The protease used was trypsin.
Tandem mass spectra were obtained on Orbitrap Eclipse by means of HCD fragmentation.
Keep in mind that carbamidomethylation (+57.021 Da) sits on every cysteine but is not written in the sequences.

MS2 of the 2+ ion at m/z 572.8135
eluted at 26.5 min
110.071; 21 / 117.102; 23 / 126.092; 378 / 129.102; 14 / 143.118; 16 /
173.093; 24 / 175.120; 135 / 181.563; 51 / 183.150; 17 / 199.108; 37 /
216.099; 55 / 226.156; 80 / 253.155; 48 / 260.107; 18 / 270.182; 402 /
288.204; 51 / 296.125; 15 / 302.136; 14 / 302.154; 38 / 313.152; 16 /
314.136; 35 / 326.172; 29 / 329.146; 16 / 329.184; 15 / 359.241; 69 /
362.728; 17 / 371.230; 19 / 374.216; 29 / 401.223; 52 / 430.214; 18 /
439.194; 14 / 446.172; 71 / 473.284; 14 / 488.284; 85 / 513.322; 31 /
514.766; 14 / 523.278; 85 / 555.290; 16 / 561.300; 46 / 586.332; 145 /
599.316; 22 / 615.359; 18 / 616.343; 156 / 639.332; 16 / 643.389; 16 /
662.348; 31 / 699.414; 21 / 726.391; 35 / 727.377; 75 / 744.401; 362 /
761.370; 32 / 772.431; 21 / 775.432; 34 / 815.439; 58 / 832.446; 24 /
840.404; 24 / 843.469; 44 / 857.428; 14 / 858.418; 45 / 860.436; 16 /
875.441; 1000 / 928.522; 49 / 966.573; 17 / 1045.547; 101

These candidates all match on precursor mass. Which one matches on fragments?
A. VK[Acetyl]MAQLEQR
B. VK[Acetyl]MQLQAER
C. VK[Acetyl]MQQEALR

C fits best. Ion matches (b and y): 7 for A, 8 for B and 12 for C.

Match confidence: high
Ion assignments:
875.441 y7
270.182 b2
126.092 Imm-K(ac)-NH3
744.401 y6
616.343 y5
175.120 y1
1045.547 y8
488.284 y4
523.278 y8^2
727.377 y6-NH3
359.241 y3
401.223 b3
288.204 y2
253.155 b2-NH3
858.418 y7-NH3
302.154 internal-K[Acetyl]M
726.391 y6-H2O
599.316 y5-NH3
260.107 internal-MQ
430.214 internal-K[Acetyl]MQ
143.118 Imm-K(ac)
329.146 internal-QEA
639.332 b5-H2O
857.428 b7
514.766 y8-NH3^2